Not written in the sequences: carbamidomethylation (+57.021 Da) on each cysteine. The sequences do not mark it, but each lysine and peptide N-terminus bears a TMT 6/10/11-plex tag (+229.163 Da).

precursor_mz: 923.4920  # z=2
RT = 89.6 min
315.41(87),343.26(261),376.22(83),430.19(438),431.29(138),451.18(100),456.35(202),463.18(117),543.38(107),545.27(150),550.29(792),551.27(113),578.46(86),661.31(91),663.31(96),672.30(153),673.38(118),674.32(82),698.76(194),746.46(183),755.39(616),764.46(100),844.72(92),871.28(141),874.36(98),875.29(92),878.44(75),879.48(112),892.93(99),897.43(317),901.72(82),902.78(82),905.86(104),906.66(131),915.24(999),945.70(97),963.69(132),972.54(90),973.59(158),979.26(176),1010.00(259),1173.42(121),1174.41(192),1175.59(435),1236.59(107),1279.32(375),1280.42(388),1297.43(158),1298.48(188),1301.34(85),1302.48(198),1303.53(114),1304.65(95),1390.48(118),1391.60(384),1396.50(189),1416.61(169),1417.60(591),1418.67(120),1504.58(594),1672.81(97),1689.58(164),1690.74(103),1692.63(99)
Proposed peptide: IISEGNETVEDIAAR (prob. 0.99)
Modifications: only the fixed ones
Molecular formula: C75[13C]4H133N20[15N]O29
Monoisotopic mass: 1844.9683 Da
Precursor mass error: +0.6 ppm
Matched intensity: 31%
Backbone bonds with an ion: 7 of 14
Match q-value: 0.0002
Cleavage: one end was not made by the enzyme
Fragment annotation: b1 343.26 | y4 430.19 | y4 iso1 431.29 | b2 456.35 | b3 543.38 | y5 545.27 | y10-18^2+ 550.29 | b4 672.30 | y8 874.36 | parent-17^2+ 915.24 | b7 972.54 | y11 1174.41 | y13 1390.48 | b11 1416.61

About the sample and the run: Sample origin: Mus musculus. The study asks how loss of sacsin, the protein mutated in the inherited cerebellar ataxia ARSACS, causes cellular deficits. Sacsin knockout and wild type human SH-SY5Y cells and mouse primary cortical neurons were profiled by proteome, phosphoproteome, kinome and surfaceome analyses. The single run here is a TMT-multiplexed primary neuron proteome search result that combines both genotypes. Proteolytic enzyme: trypsin. Fragmentation by CID. MS2 resolution: low (0.5 m/z tolerance).